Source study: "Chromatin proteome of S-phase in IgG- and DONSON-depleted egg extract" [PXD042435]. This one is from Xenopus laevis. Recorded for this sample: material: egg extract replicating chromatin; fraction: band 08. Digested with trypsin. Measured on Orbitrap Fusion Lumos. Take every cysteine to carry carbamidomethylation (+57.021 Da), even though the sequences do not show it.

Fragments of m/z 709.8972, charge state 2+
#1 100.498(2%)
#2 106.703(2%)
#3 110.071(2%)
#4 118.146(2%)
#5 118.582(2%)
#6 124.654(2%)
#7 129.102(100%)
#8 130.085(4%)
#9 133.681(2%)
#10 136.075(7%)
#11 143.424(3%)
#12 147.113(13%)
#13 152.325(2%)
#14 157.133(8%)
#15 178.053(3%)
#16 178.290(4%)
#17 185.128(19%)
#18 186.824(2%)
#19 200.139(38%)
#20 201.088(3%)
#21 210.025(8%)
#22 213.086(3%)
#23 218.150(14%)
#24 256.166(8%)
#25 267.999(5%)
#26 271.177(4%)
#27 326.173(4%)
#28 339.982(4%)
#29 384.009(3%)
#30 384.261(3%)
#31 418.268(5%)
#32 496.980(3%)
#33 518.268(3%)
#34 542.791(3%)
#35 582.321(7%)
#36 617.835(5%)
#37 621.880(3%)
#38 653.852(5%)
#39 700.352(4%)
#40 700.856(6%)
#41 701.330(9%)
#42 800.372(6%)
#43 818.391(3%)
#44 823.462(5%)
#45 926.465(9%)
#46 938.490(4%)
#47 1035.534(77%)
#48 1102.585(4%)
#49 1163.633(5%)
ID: LAAKPDIYETVAK (99%)
Molecular formula: C65H107N15O20 | Calculated mass: 1417.7817 Da | Bonds covered: 9 of 12 | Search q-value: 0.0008 | Source protein: DNA replication licensing factor mcm5-A (mcm5-a, P55862) | Residues the ladder does not order: L1-A2, I7-E9
Matched peaks: 129.102 y1-H2O+; 130.085 y1-NH3+; 136.075 immonium Y; 147.113 y1+; 157.133 a2+; 185.128 b2+; 200.139 y2-H2O+; 213.086 internal PD; 218.150 y2+; 256.166 b3+; 271.177 internal AAK; 326.173 internal PDI; 384.261 b4+; 418.268 y4+; 518.268 y9++; 542.791 b10-H2O++; 582.321 y10++; 617.835 y11++; 823.462 y7+; 938.490 y8+; 1035.534 y9+; 1102.585 b10+; 1163.633 y10+